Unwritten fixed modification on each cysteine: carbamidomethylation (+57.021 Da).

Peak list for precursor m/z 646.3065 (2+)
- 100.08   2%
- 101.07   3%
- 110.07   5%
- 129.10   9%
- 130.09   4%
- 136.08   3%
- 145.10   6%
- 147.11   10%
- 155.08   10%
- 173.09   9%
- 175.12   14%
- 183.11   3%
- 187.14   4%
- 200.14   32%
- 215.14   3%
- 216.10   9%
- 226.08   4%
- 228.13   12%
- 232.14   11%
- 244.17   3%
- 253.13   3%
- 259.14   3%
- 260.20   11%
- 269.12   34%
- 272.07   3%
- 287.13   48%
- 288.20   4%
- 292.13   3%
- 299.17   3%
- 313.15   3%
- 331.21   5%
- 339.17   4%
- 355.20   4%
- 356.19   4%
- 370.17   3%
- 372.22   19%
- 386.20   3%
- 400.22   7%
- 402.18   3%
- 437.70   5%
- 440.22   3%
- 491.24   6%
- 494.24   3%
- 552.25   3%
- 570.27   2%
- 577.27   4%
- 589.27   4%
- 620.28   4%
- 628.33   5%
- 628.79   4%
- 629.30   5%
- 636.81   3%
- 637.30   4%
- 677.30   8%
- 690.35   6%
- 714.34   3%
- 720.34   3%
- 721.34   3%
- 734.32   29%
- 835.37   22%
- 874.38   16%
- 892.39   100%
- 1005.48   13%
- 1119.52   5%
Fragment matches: a2 at 145.10; b2-H2O at 155.08; b2 at 173.09; y1 at 175.12; internal-NI-CO at 200.14; internal-TN at 216.10; internal-NI at 228.13; y2 at 232.14; a3 at 259.14; b3-H2O at 269.12; b3 at 287.13; y3 at 331.21; a4 at 372.22; internal-TNIG at 386.20; b4 at 400.22; y9-H2O++ at 437.70; b5-NH3 at 440.22; y4 at 491.24; y10-H2O++ at 494.24; y5 at 620.28; p-H2O++ at 637.30; y6 at 677.30; y7 at 734.32; y8 at 835.37; y9-H2O at 874.38; y9 at 892.39; y10 at 1005.48; y11 at 1119.52
Putative peptide: ATNIGTGGECVGR, probability 99%
Mods: only the fixed ones | Calculated monoisotopic mass: 1290.5986 Da | Precursor mass error: -0.2 ppm | Precursor neutral mass: 1290.598 Da | Order taken from the database: A1-T2

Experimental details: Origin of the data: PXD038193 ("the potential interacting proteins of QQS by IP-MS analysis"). Sample origin: Arabidopsis thaliana. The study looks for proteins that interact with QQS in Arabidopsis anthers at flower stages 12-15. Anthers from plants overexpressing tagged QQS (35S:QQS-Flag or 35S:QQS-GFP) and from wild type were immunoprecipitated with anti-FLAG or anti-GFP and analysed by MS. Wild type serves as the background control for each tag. Recorded for this sample: material: anthers; time: flower stage 12-15; genotype: wild type; extract: anti-FLAG immunoprecipitation. The sample was digested using trypsin. Peptides were fragmented with HCD and the spectra were recorded on LTQ.